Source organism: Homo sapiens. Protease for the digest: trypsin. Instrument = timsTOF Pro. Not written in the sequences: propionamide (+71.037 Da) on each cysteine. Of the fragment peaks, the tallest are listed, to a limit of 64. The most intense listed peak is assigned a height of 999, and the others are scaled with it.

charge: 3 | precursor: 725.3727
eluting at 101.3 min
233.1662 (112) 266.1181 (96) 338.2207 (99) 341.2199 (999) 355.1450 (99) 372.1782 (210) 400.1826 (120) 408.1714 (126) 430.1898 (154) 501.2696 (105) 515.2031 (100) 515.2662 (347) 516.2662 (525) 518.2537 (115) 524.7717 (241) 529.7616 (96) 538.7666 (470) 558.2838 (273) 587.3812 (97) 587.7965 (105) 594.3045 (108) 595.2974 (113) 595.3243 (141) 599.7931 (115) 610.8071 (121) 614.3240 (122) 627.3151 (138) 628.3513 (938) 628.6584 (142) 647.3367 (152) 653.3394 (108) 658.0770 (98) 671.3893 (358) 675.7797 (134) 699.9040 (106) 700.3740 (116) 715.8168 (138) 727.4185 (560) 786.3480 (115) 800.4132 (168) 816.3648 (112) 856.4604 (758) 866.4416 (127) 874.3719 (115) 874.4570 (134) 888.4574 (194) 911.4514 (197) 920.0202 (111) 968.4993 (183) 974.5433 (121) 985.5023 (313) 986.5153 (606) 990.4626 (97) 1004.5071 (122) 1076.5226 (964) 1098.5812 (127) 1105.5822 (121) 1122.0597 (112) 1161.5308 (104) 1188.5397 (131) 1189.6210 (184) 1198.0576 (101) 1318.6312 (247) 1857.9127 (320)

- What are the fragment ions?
  y(3) +PPK (341.2199) | y(4) +C (515.2662) | y(5) +L (628.3513) | y(6) +V (727.4185) | y(7) +E (856.4604) | y(8) +E (985.5023) | y(9) +L (1098.5812) | b(4) (430.1898) | b(5) +K (558.2838) | b(7) +IE (800.4132) | b(9) +EF (1076.5226) | b(9)²⁺ (538.7666) | b(10) +L (1189.6210) | b(10)²⁺ (595.2974) | b(11) +E (1318.6312) | y(10)-H2O²⁺ (614.3240) | b(8)-H2O (911.4514) | b(9)-H2O²⁺ (529.7616) | internal IEE (372.1782)

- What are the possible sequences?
  TDVNKIEEFLEEVLCPPK
Certainty: almost certain, 99%
Other contenders: n/a

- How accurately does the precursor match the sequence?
  The m/z should be 725.3732 in theory, so the error is -0.6 ppm.